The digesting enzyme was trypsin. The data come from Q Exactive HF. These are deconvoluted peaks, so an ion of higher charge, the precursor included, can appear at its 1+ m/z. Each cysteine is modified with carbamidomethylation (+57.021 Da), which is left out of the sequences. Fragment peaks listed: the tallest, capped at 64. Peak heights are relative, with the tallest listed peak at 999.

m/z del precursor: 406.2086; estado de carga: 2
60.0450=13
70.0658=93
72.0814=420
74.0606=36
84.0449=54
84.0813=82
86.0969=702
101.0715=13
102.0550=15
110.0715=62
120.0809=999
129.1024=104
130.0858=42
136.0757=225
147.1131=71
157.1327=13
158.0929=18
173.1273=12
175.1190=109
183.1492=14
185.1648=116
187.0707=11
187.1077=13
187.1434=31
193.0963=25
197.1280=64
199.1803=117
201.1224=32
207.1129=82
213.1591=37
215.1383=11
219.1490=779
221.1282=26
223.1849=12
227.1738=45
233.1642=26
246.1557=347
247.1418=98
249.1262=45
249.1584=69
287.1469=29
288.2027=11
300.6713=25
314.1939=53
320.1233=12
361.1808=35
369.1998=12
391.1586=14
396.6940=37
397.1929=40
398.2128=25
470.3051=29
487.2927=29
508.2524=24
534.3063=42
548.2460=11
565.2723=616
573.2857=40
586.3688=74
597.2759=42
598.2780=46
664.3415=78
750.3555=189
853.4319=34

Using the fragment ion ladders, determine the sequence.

Neutral precursor mass: 810.403 Da, from m/z 406.2086 at charge 2+.

Start at 19.018 (water plus a proton) and follow the y series from the C-terminus:
y1 175.1190: +156.1012 = R
y2 246.1557: +71.0367 = A
y3 361.1808: +115.0251 = D
y4 508.2524: +147.0716 = F
y5 565.2723: +57.0199 = G
y6 664.3415: +99.0692 = V
MH+ minus the last y ion: 147.07 = F

The matched peptide is FVGFDAR, calculated mass 810.402 Da.

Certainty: secure
Fragment annotation: 72.08 (immonium V) | 120.08 (immonium F) | 158.09 (y1-17) | 175.12 (y1) | 187.07 (DA internal) | 219.15 (a2) | 246.16 (y2) | 247.14 (b2) | 320.12 (GFD internal) | 361.18 (y3) | 391.16 (GFDA internal) | 508.25 (y4) | 548.25 (b5-18) | 565.27 (y5) | 664.34 (y6)